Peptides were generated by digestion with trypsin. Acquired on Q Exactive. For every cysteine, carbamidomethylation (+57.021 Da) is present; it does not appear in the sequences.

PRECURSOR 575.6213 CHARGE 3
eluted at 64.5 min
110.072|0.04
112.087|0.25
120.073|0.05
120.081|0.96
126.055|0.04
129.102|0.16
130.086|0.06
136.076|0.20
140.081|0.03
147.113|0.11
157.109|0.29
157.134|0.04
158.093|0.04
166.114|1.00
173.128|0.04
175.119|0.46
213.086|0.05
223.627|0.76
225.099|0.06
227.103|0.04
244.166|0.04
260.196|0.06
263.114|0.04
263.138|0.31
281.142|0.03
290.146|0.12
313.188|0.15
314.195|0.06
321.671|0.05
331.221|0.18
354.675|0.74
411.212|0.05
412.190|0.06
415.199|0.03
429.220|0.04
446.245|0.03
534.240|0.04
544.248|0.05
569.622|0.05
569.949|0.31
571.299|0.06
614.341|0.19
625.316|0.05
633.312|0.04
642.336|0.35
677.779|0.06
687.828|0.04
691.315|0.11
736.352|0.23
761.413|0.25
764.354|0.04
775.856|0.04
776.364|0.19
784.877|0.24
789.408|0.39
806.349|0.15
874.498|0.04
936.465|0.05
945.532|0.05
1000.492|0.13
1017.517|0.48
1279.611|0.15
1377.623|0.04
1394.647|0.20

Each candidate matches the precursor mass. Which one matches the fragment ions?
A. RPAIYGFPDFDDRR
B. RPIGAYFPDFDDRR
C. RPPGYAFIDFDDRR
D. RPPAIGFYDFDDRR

C.

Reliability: high, 99%
Explained peaks: Imm-R-NH3 (112.087) | Imm-F (120.081) | Imm-Y (136.076) | y(1)-H2O (157.109) | y(1)-NH3 (158.093) | y(2)²⁺ (166.114) | y(1) (175.119) | y(3)²⁺ (223.627) | y(4)²⁺ (281.142) | y(2)-NH3 (314.195) | b(6)²⁺ (321.671) | y(2) (331.221) | y(5)²⁺ (354.675) | y(6)²⁺ (412.190) | PPGY internal (415.199) | y(3)-NH3 (429.220) | y(3) (446.245) | y(4)-NH3 (544.248) | prec-H2O³⁺ (569.622) | prec-NH3³⁺ (569.949) | b(5) (571.299) | a(6) (614.341) | b(6)-NH3 (625.316) | b(6) (642.336) | y(11)²⁺ (687.828) | y(5)-NH3 (691.315) | y(12)²⁺ (736.352) | a(7) (761.413) | y(13)-NH3²⁺ (776.364) | y(13)²⁺ (784.877) | b(7) (789.408) | y(6)-NH3 (806.349) | b(9)-NH3 (1000.492) | b(9) (1017.517) | b(11) (1279.611) | b(12)-NH3 (1377.623) | b(12) (1394.647)